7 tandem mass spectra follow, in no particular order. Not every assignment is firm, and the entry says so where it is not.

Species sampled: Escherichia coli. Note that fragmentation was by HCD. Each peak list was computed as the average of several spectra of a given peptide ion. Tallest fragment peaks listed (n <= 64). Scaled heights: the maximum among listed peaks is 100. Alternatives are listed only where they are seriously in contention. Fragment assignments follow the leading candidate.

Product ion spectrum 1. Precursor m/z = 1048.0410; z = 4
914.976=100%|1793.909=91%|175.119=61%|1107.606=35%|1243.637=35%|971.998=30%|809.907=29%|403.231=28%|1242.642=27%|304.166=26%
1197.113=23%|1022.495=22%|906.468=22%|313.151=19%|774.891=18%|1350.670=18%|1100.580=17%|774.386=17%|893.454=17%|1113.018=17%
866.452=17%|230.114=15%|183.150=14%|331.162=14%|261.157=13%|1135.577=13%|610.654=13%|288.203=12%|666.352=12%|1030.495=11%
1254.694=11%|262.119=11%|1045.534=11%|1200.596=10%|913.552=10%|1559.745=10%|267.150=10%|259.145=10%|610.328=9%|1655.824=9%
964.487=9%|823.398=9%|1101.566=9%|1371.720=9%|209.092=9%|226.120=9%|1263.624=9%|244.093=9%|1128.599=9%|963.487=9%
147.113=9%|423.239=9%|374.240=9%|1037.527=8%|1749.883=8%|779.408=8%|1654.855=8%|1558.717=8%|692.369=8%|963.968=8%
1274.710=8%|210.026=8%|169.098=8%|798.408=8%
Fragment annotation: y1 +K 147.11, y2 +N 261.16, y3 +L 374.24, y8 2+ 423.24, y12 1242.64, y26 2+ 1350.67, y36 3+ 1243.64, b18 2+ 914.98, y20-H2O 2+ 1037.53, b18-NH3 2+ 906.47, b22-NH3 2+ 1113.02, int(ATG) 230.11, int(GSSV) 331.16
Leading candidate: LTDMVTVGKDAWATGNPALRGSSVMFLKPGDQVSVADLNK (60%); alternatively anything else (40%)

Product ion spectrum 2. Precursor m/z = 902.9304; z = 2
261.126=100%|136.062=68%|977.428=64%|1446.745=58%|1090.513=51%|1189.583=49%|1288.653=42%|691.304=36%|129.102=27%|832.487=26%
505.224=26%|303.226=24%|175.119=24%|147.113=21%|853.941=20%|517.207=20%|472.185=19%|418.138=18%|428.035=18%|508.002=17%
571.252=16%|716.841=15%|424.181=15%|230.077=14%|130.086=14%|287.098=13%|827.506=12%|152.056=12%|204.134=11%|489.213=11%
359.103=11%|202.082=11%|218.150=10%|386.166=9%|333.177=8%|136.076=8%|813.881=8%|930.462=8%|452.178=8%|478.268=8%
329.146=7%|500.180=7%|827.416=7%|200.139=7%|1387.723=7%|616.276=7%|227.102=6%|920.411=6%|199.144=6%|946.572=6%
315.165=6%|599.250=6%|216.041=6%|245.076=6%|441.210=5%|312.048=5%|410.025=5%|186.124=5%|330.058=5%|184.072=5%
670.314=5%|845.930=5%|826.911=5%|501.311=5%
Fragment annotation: y1 +K 147.11, y2 +G 204.13, y3 +E 333.18, y5 +GD 505.22, y6 +W 691.30, y8 +TQ 920.41, y9 +G 977.43, y10 +L 1090.51, y11 +V 1189.58, y12 +V 1288.65, y13 +V 1387.72, b4 418.14, b5 +V 517.21, b6 +V 616.28, y1-H2O 129.10, y1-NH3 130.09, y2-H2O 186.12, y3-H2O 315.17, b5-NH3 500.18, b6-NH3 599.25, a5 489.21, int(GN[Deamidated]N) 287.10, int(N[Deamidated]NV) 329.15, int(GN[Deamidated]NV) 386.17
Leading candidate: MGN[Deamidated]NVVVLGTQWGDEGK (70%); alternatively MGNN[Deamidated]VVVLGTQWGDEGK (25%)

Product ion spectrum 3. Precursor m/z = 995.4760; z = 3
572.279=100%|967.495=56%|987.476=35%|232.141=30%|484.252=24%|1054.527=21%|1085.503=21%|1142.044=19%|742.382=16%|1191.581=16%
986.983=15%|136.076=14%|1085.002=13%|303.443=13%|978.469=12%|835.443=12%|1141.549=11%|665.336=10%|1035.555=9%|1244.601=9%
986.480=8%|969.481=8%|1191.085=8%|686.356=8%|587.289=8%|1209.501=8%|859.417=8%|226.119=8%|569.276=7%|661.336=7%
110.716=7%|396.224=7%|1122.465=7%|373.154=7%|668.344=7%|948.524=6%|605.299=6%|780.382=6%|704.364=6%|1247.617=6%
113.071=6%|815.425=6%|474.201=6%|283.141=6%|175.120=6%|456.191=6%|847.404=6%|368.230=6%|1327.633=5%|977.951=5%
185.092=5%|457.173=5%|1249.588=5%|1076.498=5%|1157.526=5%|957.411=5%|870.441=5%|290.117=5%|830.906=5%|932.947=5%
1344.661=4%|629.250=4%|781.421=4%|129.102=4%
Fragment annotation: y1 +R 175.12, y2 +G 232.14, y7 665.34, y9 +GL 835.44, y10 +L 948.52, y11 +S 1035.56, y14 +GDH 1344.66, y17 2+ +GGT 780.38, y18 2+ +T 830.91, y19 2+ +G 859.42, y20 2+ +F 932.95, y14-NH3 1327.63, b12-H2O 1249.59
Leading candidate: LQEGQSSGFSVFGTGGTGDHSLGLGASAFGR (90%)
Monoisotopic mass: 2983.4060 Da

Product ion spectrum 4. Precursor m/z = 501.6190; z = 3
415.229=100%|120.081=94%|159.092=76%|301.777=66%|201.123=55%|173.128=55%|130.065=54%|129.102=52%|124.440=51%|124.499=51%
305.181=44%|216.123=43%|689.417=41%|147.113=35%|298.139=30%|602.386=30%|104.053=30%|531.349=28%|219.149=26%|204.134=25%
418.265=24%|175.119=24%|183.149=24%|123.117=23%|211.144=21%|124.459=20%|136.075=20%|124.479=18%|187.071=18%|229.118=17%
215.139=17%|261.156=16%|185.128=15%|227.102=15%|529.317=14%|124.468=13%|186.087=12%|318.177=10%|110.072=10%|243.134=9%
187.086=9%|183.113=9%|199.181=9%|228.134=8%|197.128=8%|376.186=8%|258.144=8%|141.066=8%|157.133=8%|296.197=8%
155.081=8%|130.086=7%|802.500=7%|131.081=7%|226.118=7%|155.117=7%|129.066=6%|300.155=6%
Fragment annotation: y1 +K 147.11, y2 +G 204.13, y3 +T 305.18, y4 +L 418.27, y5 +L 531.35, y6 +A 602.39, y7 +S 689.42, y8 +L 802.50, b2 +LS 201.12, y1-H2O 129.10, y1-NH3 130.09, b2-H2O 183.11, b3-H2O 296.20, a2 173.13
Leading candidate: LSLSDANLSALLTGK (99%)
Monoisotopic mass: 1501.8352 Da

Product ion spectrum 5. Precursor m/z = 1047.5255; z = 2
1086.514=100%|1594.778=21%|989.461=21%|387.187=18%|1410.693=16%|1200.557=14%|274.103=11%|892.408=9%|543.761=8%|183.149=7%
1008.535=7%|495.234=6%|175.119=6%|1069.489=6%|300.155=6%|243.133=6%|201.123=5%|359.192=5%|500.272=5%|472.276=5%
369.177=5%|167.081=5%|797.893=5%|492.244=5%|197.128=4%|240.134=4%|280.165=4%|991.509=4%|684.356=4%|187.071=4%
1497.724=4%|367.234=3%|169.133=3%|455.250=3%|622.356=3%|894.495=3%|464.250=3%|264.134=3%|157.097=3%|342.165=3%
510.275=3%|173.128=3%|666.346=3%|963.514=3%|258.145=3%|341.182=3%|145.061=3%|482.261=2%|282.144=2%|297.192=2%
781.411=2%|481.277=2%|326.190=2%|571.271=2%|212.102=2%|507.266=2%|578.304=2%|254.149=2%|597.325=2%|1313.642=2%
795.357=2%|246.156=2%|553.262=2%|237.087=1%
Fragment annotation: y1 +R 175.12, y2 +A 246.16, y4 +FN 507.27, y5 +A 578.30, y7 +GC[Carbamidomethyl] 795.36, y8 +P 892.41, y9 +P 989.46, y10 +P 1086.51, y10 2+ 543.76, y11 +N 1200.56, y12 +L 1313.64, y13 +P 1410.69, y14 +S 1497.72, y15 +P 1594.78, y15 2+ 797.89, b2 +LS 201.12, b3 +G 258.15, b4 +E 387.19, b5 +L 500.27, b6 +P 597.33, b7 +S 684.36, b8 +P 781.41, b9 +L 894.50, b10 +N 1008.54, y10-NH3 1069.49, b3-H2O 240.13, b4-H2O 369.18, b5-H2O 482.26, b7-H2O 666.35, b10-NH3 991.51, a2 173.13, a4 359.19, a5 472.28, int(SG) 145.06, int(GE) 187.07, int(NP) 212.10, int(EL) 243.13, int(PSP-H2O) 264.13, int(SGE) 274.10, int(PSP) 282.14, int(GEL) 300.16
Leading candidate: LSGELPSPLNPPPGC[Carbamidomethyl]AFNAR (99%)
Monoisotopic mass: 2093.0364 Da

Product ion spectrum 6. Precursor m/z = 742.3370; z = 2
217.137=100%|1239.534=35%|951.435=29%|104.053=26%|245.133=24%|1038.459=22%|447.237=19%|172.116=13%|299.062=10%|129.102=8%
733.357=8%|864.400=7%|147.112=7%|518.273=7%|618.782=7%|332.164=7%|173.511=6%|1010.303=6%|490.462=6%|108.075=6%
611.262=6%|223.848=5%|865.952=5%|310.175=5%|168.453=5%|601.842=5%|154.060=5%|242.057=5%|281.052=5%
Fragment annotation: y1 +K 147.11, y2 +Y 310.18, y3 +H 447.24, y4 +A 518.27, y6 +NT 733.36, y7 +M 864.40, y8 +S 951.44, y9 +S 1038.46, y11 +SN 1239.53, b2 +ML 245.13, b3 +S 332.16, y1-H2O 129.10, y11-H2O 2+ 611.26, a2 217.14, M immonium 104.05
Leading candidate: MLSNSSMNTAHYK (99%)
Monoisotopic mass: 1482.6595 Da

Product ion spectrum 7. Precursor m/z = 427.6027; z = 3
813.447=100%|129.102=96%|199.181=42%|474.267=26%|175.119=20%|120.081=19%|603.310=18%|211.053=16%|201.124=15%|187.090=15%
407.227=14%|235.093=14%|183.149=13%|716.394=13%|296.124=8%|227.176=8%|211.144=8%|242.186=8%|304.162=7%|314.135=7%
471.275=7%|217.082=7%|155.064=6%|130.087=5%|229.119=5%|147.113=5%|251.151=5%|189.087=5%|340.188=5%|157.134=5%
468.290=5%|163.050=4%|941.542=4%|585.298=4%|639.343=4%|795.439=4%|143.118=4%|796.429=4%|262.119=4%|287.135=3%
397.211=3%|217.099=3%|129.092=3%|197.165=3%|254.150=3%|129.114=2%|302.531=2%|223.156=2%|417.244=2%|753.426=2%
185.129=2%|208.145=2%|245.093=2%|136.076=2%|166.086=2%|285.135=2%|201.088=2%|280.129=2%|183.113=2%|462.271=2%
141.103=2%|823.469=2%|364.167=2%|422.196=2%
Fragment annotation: y1 +R 175.12, y2 +E 304.16, y3 +I 417.24, y4 +G 474.27, y5 +E 603.31, y6 +L 716.39, y7 +P 813.45, y7 2+ 407.23, y8 +K 941.54, y8 2+ 471.28, b2 +LL 227.18, y2-NH3 287.14, y5-H2O 585.30, y7-H2O 795.44, y8-H2O 2+ 462.27, a2 199.18, int(PL-CO) 183.15, int(PL) 211.14, int(LK) 242.19, int(PLE) 340.19, int(PLEG) 397.21, int(PLEGIE) 639.34, R immonium 129.11, y7-H2O M+1 796.43
Leading candidate: LLLKPLEGIER (99%)
Monoisotopic mass: 1279.7864 Da